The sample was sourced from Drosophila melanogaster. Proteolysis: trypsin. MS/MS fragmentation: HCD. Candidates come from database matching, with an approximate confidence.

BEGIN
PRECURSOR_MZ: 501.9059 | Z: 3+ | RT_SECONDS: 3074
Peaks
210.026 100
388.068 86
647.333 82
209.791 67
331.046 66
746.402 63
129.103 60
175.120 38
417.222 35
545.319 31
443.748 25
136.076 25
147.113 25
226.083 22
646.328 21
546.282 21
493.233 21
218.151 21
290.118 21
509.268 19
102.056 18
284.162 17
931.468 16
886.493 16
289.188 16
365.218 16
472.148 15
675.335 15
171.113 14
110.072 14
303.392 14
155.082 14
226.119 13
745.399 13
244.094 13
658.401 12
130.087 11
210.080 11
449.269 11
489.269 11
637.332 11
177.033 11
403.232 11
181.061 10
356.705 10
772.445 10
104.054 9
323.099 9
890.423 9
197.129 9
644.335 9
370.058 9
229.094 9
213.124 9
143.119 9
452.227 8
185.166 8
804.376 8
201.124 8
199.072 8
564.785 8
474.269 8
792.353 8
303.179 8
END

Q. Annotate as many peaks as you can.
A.
175.120: y1+
303.179: y2+
417.222: y3+
545.319: y4+
658.401: y5+
772.445: y6+
886.493: y7+
443.748: y7++
509.268: y8++
244.094: b2+
564.785: y9-H2O++
226.083: b2-H2O+
102.056: a1+
104.054: immonium M

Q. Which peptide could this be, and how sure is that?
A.
- ENNEMNNIKNQR, 99%

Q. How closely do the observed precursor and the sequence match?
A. Taking 501.9038 as the calculated m/z, the error equals +4.2 ppm.